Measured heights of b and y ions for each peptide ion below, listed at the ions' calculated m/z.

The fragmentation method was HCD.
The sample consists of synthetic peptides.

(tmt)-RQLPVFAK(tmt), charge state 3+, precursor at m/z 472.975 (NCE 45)
193.6393 51 b1(2+)
257.6686 67 b2(2+)
314.2106 26 b3(2+)
362.7370 71 b4(2+)
376.2757 80 y1
386.2713 75 b1
412.2712 19 b5(2+)
447.3128 100 y2
485.8054 7 b6(2+)
514.3299 23 b2
594.3813 78 y3
627.4139 19 b3
693.4497 17 y4
724.4667 10 b4
790.5024 14 y5
823.5352 13 b5
970.6036 3 b6

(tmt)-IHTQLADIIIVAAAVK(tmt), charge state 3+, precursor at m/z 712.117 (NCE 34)
343.2543 1 b1
355.2133 2 b4(2+)
376.2757 32 y1
411.7554 5 b5(2+)
447.2740 6 b6(2+)
475.3441 36 y2
504.7874 97 b7(2+)
546.3813 34 y3
561.3295 100 b8(2+)
617.4184 35 y4
617.8715 84 b9(2+)
674.4135 40 b10(2+)
688.4555 29 y5
709.4194 1 b4
723.9477 14 b11(2+)
759.4663 7 b12(2+)
787.5239 15 y6
822.5035 1 b5
893.5406 1 b6
900.6080 7 y7
1008.5676 4 b7
1013.6920 2 y8
1121.6516 4 b8
1234.7357 3 b9

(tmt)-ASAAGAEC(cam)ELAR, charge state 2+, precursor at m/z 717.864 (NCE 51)
175.1190 92 y1
246.1561 14 y2
301.2073 43 b1
359.2401 19 y3
388.2393 52 b2
459.2765 52 b3
488.2827 5 y4
530.3136 42 b4
587.3350 100 b5
648.3134 9 y5
658.3721 47 b6
777.3560 1 y6
787.4147 23 b7
848.3931 2 y7
905.4146 2 y8
947.4454 4 b8
976.4517 2 y9
1047.4888 1 y10
1134.5208 1 y11

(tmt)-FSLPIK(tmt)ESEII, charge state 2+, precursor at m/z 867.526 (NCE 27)
377.2386 12 b1
464.2707 9 b2
572.8784 7 b6(2+)
577.3547 30 b3
579.3526 2 y8(2+)
637.3997 18 b7(2+)
680.9156 6 b8(2+)
745.4370 58 b9(2+)
787.4915 3 b5
801.9790 100 b10(2+)
947.5611 4 y6
1157.6979 27 y8
1270.7820 2 y9
1357.8140 6 y10

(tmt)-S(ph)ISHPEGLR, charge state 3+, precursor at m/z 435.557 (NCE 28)
175.1190 5 y1
286.1635 100 y5(2+)
345.2245 17 y3
354.6930 7 y6(2+)
367.6754 12 b4(2+)
397.1686 4 b1
398.2090 2 y7(2+)
454.7511 2 y8(2+)
474.2671 14 y4
480.7231 1 b6(2+)
509.2338 2 b7(2+)
571.3198 53 y5
597.2847 2 b3
734.3436 3 b4

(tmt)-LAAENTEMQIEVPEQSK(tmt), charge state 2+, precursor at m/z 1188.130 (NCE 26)
614.3711 9 b4
817.4617 100 y5
916.5301 18 y6
958.5043 9 b7
1045.5728 18 y7
1089.5448 9 b8
1158.6567 9 y8
1217.6034 9 b9
1330.6874 9 b10
1459.7300 9 b11
1558.7985 18 b12

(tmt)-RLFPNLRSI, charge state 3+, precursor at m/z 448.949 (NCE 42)
132.1019 14 y1
193.6393 65 b1(2+)
219.1339 12 y2
250.1813 11 b2(2+)
323.7155 29 b3(2+)
372.2419 17 b4(2+)
375.2350 20 y3
386.2713 14 b1
429.2634 100 b5(2+)
485.8054 22 b6(2+)
488.3191 19 y4
499.3554 2 b2
602.3621 29 y5
699.4148 48 y6
846.4832 11 y7
857.5195 11 b5
959.5673 3 y8

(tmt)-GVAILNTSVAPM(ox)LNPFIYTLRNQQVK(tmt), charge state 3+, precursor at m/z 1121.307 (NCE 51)
287.1917 36 b1
376.2757 12 y1
386.2601 66 b2
457.2972 100 b3
475.3441 5 y2
557.8483 1 y7(2+)
570.3813 68 b4
603.4027 3 y3
683.4653 29 b5
731.4613 2 y4
797.5082 16 b6
845.5042 4 y5
898.5559 5 b7
985.5880 6 b8
1155.6935 2 b10
1378.8004 4 y9
1736.0056 2 y12

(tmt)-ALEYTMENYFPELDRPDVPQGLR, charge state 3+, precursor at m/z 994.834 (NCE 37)
175.1190 31 y1
288.2030 2 y2
301.2073 36 b1
345.2245 4 y3
414.2914 22 b2
519.2961 47 y9(2+)
543.3340 35 b3
570.3358 27 y5
633.3517 13 y11(2+)
669.4042 100 y6
706.3973 19 b4
746.3994 11 y13(2+)
784.4312 4 y7
807.4450 31 b5
819.9335 4 y14(2+)
881.4839 28 y8
901.4652 5 y15(2+)
938.4855 15 b6
958.4867 14 y16(2+)
1023.0080 4 y17(2+)
1037.5851 9 y9
1051.5088 6 b15(2+)
1067.5281 21 b7
1088.5282 8 y18(2+)
1139.0520 9 y19(2+)
1157.5486 42 b17(2+)
1181.5710 25 b8
1207.0828 3 b18(2+)
1220.5837 14 y20(2+)
1285.1050 11 y21(2+)
1341.6471 11 y22(2+)
1344.6343 11 b9
1404.6913 10 b22(2+)
1491.7028 9 b10

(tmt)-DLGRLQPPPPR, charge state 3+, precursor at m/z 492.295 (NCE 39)
175.1190 19 y1
233.6423 4 y4(2+)
272.1717 3 y2
282.1686 7 y5(2+)
336.2055 13 b4(2+)
345.1971 15 b1
346.1979 2 y6(2+)
369.2245 9 y3
392.7476 6 b5(2+)
456.7769 100 b6(2+)
458.2812 10 b2
466.2773 20 y4
505.3032 14 b7(2+)
509.3012 2 y9(2+)
515.3027 6 b3
553.8296 13 b8(2+)
563.3300 41 y5
565.8433 37 y10(2+)
602.3560 7 b9(2+)
650.8824 5 b10(2+)
691.3886 3 y6
784.4879 2 b5
804.4727 5 y7

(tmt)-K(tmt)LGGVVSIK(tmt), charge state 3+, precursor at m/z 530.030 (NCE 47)
294.2177 32 b1(2+)
350.7597 11 b2(2+)
376.2757 95 y1
379.2704 31 b3(2+)
407.7812 100 b4(2+)
457.3154 71 b5(2+)
489.3598 31 y2
506.8496 34 b6(2+)
550.3656 23 b7(2+)
576.3918 66 y3
587.4281 25 b1
675.4603 25 y4
700.5121 7 b2
774.5287 3 y5
814.5551 23 b4
831.5501 5 y6
888.5716 13 y7
913.6235 14 b5
1001.6556 7 y8
1012.6919 7 b6
1099.7240 5 b7

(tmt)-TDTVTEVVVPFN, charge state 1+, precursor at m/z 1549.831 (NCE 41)
280.1292 3 y2
331.2179 12 b1
446.2448 80 b2
547.2925 58 b3
646.3609 46 b4
747.4086 42 b5
876.4512 100 b6
975.5196 26 b7

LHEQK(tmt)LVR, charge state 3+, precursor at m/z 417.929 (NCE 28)
175.1190 5 y1
251.1503 22 b2
372.7683 3 y4(2+)
387.2714 2 y3
433.2583 3 b5(2+)
436.7976 17 y5(2+)
489.8003 2 b6(2+)
501.3189 100 y6(2+)
569.8483 13 y7(2+)